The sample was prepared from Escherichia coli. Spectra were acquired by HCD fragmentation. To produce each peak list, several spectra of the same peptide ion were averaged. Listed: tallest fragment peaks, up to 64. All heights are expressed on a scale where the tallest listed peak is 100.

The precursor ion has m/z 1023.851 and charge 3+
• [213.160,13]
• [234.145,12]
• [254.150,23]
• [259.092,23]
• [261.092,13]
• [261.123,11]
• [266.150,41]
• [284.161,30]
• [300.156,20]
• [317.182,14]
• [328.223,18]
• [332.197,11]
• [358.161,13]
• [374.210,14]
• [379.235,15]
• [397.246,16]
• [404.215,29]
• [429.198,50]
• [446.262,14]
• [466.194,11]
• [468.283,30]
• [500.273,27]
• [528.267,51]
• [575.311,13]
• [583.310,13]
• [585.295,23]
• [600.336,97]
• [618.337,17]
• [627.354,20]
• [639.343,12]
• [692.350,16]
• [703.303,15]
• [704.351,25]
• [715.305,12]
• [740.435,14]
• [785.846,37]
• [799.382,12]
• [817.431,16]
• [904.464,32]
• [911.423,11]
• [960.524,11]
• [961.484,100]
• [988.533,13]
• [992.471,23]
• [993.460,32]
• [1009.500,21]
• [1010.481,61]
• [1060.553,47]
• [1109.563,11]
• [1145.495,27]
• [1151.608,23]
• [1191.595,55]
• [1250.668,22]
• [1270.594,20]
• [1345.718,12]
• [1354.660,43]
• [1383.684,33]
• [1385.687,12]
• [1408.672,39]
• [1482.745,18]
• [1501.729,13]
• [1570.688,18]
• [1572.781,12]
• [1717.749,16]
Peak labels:
- 317.182: y3 +LAN
- 404.215: y4 +S
- 600.336: y6 +PV
- 300.156: b3 +GIE
- 429.198: b4 +E
- 528.267: b5 +V
- 585.295: b6 +G
- 1010.481: b10
- 1270.594: b12 +PY
- 1383.684: b13 +I
- 1482.745: b14 +V
- 583.310: y6-NH3
- 992.471: b10-H2O
- 993.460: b10-NH3
- 500.273: a5
- 254.150: internal VGP
- 266.150: internal PVS-H2O
- 284.161: internal PVS
- 358.161: internal EEV
- 374.210: internal PYI
- 397.246: internal PVSL
- 468.283: internal PVSLA
Top hit: GIEEVGPN[Deamidated]NVPYIVATITSNSAGGQPVSLAN 50%; alternatively GIEEVGPNN[Deamidated]VPYIVATITSNSAGGQPVSLAN 35%
Positional isomers that this scan does not fully resolve.
Organism: Escherichia coli